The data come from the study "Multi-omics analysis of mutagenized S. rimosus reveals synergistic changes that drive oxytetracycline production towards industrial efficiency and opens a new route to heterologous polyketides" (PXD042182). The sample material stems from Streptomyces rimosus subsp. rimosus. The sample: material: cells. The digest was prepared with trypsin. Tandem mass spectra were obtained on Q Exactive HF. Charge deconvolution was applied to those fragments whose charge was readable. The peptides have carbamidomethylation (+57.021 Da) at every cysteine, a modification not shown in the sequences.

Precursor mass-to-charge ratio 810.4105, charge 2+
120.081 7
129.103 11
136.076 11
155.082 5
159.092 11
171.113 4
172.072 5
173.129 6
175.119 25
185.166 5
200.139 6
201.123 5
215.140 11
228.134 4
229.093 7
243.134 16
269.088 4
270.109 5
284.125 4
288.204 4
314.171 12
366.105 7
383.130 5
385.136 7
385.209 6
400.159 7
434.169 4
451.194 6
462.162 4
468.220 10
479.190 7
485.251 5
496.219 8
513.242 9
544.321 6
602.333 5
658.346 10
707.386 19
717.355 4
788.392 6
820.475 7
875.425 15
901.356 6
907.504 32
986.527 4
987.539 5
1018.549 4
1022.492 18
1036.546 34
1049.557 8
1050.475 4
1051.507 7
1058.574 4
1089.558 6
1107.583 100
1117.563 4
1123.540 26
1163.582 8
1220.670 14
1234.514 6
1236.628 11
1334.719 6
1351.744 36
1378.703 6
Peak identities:
imm. Y 136.076
b2 172.072
internal-SI-CO 173.129
y1 175.119
internal-NI-CO 200.139
internal-SI 201.123
internal-NI 228.134
internal-NN 229.093
b3-NH3 269.088
y2 288.204
internal-IAE 314.171
b4-NH3 383.130
b4 400.159
a5 485.251
b5-NH3 496.219
b5 513.242
y4 544.321
y5 707.386
y6 820.475
y7 907.504
y8 1036.546
y9 1107.583
y10 1220.670
y11 1334.719
Shortlist:
1. GNNNIAESIYQQLR	0.99
Elemental formula: C68H110N22O24
Theoretical neutral mass: 1618.8063 Da
Bond coverage: 11 of 13
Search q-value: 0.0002
Stretches of unproven order: G1-N2